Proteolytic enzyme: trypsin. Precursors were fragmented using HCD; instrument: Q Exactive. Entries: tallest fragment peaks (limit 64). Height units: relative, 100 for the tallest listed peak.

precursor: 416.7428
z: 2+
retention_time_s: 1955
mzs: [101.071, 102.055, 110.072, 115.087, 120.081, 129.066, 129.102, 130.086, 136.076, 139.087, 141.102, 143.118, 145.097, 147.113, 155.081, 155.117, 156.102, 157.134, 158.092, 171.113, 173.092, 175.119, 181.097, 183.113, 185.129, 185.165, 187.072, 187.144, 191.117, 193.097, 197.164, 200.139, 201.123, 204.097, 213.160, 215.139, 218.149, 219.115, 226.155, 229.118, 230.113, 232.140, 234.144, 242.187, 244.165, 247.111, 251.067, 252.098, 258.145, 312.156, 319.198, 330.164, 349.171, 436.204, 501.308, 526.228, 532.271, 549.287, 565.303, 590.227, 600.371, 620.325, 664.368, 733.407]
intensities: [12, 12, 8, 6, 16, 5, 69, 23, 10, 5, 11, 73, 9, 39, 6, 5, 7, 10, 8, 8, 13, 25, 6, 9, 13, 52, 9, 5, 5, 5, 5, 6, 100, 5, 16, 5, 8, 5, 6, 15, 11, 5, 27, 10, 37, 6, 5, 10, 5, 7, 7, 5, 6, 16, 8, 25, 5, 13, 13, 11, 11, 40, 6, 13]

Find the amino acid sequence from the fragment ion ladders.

Neutral mass 831.471 Da (precursor m/z 416.7428, 2+).

The y ladder begins at 19.018 (water plus a proton) and is read from the C-terminus:
y1 147.113: +128.095 = K
y2 234.144: +87.031 = S
y3 349.171: +115.027 = D
y4 436.204: +87.033 = S
y5 549.287: +113.083 = L/I
y6 620.325: +71.038 = A
y7 733.407: +113.082 = L/I
From the end of the y ladder to the whole peptide (MH+): 99.07 = V

Peptide matched to the spectrum: VLALSDSK, computed mass 831.470 Da. The mass differences alone cannot distinguish L from I.

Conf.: 99%
Interpreted peaks:
y1-H2O 129.10
a2 185.17
y6 620.33
y1 147.11
y2 234.14
y1-NH3 130.09
y4 436.20
b2 213.16
y7 733.41
y5 549.29
y3 349.17